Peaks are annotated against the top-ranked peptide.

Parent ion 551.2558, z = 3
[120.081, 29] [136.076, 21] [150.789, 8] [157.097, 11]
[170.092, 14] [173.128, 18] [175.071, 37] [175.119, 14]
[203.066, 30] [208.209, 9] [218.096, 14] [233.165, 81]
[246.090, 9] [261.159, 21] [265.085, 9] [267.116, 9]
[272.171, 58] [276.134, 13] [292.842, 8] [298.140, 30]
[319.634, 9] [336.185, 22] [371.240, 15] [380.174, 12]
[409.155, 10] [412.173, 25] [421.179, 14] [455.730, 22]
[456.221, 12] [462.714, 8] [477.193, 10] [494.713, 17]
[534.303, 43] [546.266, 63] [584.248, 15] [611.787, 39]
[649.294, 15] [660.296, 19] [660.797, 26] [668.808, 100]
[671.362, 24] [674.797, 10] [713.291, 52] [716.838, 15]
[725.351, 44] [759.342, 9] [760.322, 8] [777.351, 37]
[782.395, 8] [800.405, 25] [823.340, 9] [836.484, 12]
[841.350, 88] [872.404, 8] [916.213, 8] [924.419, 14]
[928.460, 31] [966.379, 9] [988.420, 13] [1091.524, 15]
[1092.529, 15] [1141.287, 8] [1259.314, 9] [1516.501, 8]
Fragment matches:
- y1, 175.12
- y2, 272.17
- y3, 371.24
- y4, 534.30
- y5, 671.36
- y5 2+, 336.19
- y6, 800.41
- y7, 928.46
- y8, 1091.52
- y8 2+, 546.27
- y9 2+, 611.79
- y10 2+, 668.81
- y11 2+, 725.35
- b2, 203.07
- y6-H2O, 782.40
- y7-H2O 2+, 455.73
- y7-NH3 2+, 456.22
- y10-NH3 2+, 660.30
- y11-NH3 2+, 716.84
- b3-H2O, 298.14
- a2, 175.07
- internal NM-CO, 218.10
- internal NM, 246.09
- internal NMY, 409.16
- imm Y, 136.08
- y10-NH3 2+ isotope, 660.80
- y8 isotope, 1092.53
Peptide: DSLNMYQEHYVPR
Match confidence: 99%
PTMs: none | Elemental formula: C72H106N20O23S | Share of listed intensity explained: 54% | Bond coverage: 11 of 12 | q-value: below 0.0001 | Protein match: Soluble inorganic pyrophosphatase 2 (ppa2, Q949J1) | Location: 173-185 | Taxon: Chlamydomonas reinhardtii

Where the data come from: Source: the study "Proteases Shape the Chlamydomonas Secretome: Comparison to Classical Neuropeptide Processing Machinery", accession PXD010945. Sample source (organism): Chlamydomonas reinhardtii. Recorded for this sample: material: soluble secretome of mating gametes; extract: SDS-PAGE gel slice, tryptic digest. Enzymatic digestion was performed using trypsin. Acquisition instrument: Orbitrap Fusion.